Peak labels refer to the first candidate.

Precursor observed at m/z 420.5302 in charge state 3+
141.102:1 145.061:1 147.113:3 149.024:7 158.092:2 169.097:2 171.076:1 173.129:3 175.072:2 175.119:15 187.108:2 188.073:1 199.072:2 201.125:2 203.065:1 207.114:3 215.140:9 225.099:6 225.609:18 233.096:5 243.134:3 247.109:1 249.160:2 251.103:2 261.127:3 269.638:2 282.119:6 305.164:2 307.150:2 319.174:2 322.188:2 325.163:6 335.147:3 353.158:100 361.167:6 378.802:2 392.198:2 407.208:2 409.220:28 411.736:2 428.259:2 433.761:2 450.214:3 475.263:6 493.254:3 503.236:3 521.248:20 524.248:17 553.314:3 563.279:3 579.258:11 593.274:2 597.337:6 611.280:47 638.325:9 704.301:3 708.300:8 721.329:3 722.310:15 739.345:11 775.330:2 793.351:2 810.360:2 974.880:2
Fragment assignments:
175.12  y1
322.19  y2
409.22  y3
524.25  y4
611.28  y5
739.35  y6
225.10  b2
282.12  b3
353.16  b4
450.21  b5
225.61  b5++
521.25  b6
261.13  b6++
158.09  y1-NH3
305.16  y2-NH3
392.20  y3-NH3
593.27  y5-H2O
721.33  y6-H2O
722.31  y6-NH3
361.17  y6-H2O++
793.35  y7-NH3
335.15  b4-H2O
503.24  b6-H2O
325.16  a4
493.25  a6
141.10  AP-CO internal
145.06  SG internal
169.10  AP internal
175.07  SD-CO internal
203.07  SD internal
Potential peptides:
* HSGAPAQSDSFR - high, 99%
Modified residues: none | Monoisotopic mass: 1258.5691 Da | Species: Homo sapiens | Residues the ladder does not order: H1-S2

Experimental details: The material is from Homo sapiens. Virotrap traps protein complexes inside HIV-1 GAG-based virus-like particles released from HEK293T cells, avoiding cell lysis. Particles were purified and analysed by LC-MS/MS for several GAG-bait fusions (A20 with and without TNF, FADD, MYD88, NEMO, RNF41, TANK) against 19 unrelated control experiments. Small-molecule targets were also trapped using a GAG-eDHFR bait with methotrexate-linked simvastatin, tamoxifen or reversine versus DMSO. Sample conditions: strain: HEK293T; material: virus-like particles; genotype: GAG-eDHFR bait; treatment: methotrexate-linked tamoxifen. Cleavage enzyme: trypsin. Ion dissociation was performed by HCD.